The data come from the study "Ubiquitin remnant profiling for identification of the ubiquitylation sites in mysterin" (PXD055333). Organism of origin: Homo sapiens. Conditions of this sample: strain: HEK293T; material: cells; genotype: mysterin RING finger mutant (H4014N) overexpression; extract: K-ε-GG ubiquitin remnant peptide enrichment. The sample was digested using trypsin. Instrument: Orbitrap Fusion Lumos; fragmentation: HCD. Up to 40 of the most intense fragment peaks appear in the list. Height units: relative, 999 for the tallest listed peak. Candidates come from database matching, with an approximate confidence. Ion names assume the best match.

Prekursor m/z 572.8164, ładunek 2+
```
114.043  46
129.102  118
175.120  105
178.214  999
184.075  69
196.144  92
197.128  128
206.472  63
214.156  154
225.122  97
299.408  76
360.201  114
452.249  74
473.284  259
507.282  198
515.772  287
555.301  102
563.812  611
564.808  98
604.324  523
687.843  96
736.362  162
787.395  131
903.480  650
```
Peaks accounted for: y1 at 175.120 | y3 at 360.201 | y4 at 473.284 | y5 at 604.324 | y7 at 903.480 | y7^2 at 452.249 | b2-NH3 at 225.122 | a2 at 214.156 | p-H2O^2 at 563.812
Best candidate: QIGK[+114.0429]MLNAR
Estimated confidence: 0.99
Modifications: a diglycine remnant of ubiquitin on K4 | Chemical formula: C47H85N17O14S | Precursor error: -0.0 ppm | Matched intensity: 49% | Cleavages seen: 5 of 8 | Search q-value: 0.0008 | Protein: Vesicle-fusing ATPase (NSF, P46459) | Location: 272-280 | Protein's organism: Homo sapiens | Neutral mass: 1143.618 Da